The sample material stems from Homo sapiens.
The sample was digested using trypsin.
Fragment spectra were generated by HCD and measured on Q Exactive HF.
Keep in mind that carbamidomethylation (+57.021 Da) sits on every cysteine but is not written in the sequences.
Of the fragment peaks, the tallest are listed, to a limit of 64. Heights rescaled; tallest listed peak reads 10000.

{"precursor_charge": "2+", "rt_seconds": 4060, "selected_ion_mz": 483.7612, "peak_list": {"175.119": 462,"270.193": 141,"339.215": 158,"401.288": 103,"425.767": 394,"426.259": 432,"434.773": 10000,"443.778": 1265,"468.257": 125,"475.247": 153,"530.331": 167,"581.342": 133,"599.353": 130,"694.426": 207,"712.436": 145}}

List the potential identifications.
RLS[Phospho]ELLR, almost certain

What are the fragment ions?
175.119 y1
401.288 y3
530.331 y4
270.193 b2
599.353 y5-H3PO4
712.436 y6-H3PO4
339.215 b3-H3PO4
468.257 b4-H3PO4
581.342 b5-H3PO4
694.426 b6-H3PO4
434.773 prec-H3PO4²⁺
475.247 prec-NH3²⁺

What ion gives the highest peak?
The ion at m/z 434.773 is prec-H3PO4²⁺, corresponding to the whole peptide after loss of phosphoric acid.

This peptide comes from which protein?
Heat shock protein HSP 90-beta (HSP90AB1, P08238), residues 450 to 456; number of other genes with the same peptide: 1.

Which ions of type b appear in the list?
b2.